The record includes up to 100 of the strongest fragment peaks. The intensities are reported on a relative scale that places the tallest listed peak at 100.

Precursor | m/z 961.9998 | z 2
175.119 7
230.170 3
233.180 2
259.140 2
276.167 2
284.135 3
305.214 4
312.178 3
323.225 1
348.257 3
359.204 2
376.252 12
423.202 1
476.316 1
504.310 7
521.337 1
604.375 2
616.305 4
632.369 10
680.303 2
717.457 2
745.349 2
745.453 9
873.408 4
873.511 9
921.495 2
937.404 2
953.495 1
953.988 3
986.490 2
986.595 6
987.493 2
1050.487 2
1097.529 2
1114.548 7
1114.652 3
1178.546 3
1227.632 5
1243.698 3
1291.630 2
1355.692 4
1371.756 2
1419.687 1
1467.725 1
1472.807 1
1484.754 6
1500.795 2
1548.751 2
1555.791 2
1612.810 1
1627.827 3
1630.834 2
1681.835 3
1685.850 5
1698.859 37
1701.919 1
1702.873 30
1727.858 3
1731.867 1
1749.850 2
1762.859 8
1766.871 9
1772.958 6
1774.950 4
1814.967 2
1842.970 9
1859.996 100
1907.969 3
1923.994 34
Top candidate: (tmtpro)-AQQIQIQEQEM(ox)TR
ID confidence: 99%
Lower-ranked matches: nothing close
Mods: a TMTpro tag on the N-terminus and oxidation on M11 | Bond coverage: 12 of 12 | From protein: Flotillin (FLOT1, A0A9F2RB87) | Location: 262-274 | Taxon: Python bivittatus | Measured neutral mass: 1921.985 Da
Explained peaks: {"175.119": "y1", "276.167": "y2", "423.202": "y3", "680.303": "y5", "937.404": "y7", "1050.487": "y8", "1178.546": "y9", "1291.630": "y10", "1419.687": "y11", "376.252": "b1", "504.310": "b2", "632.369": "b3", "745.453": "b4", "873.511": "b5", "986.595": "b6", "1114.652": "b7", "1243.698": "b8", "1371.756": "b9", "1500.795": "b10", "259.140": "y2-NH3", "359.204": "y3-CH4SO", "616.305": "y5-CH4SO", "745.349": "y6-CH4SO", "873.408": "y7-CH4SO", "986.490": "y8-CH4SO", "1114.548": "y9-CH4SO", "1227.632": "y10-CH4SO", "1355.692": "y11-CH4SO", "1731.867": "b12-NH3", "348.257": "a1", "476.316": "a2", "604.375": "a3", "717.457": "a4", "1472.807": "a10", "953.495": "precursor-NH3++", "305.214": "whole tag"}

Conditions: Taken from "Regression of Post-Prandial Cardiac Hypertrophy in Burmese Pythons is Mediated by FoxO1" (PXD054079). The biological material was derived from Python bivittatus. Experimental condition: material: heart ventricle tissue; mixed: pooled feeding timepoints (TMT multiplex). Digestion was done with trypsin. The mass spectrometer used for acquisition was Q Exactive HF-X. Multiply charged fragments may be listed at their singly charged m/z, since the data were charge-deconvoluted.